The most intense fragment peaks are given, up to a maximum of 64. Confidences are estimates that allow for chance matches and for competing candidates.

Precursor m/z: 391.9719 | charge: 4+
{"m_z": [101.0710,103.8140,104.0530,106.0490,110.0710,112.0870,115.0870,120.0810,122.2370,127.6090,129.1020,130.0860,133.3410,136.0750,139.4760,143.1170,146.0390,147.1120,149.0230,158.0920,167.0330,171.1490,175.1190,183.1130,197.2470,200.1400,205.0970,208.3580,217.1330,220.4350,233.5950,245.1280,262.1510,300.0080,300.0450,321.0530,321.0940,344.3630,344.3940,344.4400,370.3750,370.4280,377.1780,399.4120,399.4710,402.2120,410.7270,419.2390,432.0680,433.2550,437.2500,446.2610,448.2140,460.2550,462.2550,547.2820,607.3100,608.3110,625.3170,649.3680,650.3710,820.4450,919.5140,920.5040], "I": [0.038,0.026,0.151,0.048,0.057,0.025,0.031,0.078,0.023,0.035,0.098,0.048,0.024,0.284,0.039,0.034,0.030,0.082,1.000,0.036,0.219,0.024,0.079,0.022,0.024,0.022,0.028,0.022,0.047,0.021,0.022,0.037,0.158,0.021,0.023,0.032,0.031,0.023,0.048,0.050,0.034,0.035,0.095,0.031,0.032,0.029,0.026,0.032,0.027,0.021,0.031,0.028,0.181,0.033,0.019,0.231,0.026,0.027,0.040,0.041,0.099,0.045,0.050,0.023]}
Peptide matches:
* KRPFYQVVVADSR	99%
Theoretical neutral mass: 1563.8522 Da | Mass error: +4.0 ppm | Explained intensity: 31% | Cleavages seen: 7 of 12 | Protein: Small ribosomal subunit protein bS16 (rpsP, P0A7T5) | Position in protein: 13-25
Fragment annotation: [(136.0750, "imm. Y"), (547.2820, "y5"), (448.2140, "y4"), (262.1510, "y2"), (377.1780, "y3"), (175.1190, "y1"), (120.0810, "imm. F"), (919.5140, "b7"), (820.4450, "b6"), (101.0710, "imm. Q"), (158.0920, "y1-NH3"), (402.2120, "b6-NH3++"), (410.7270, "b6++"), (112.0870, "imm. R-NH3")]

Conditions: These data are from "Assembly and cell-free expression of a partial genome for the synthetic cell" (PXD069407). Sample conditions: material: cell-free expression reaction (PURE system); time: 16 h at 37 °C; extract: tryptic digest. The digesting enzyme was trypsin. The peptides were measured on Q Exactive.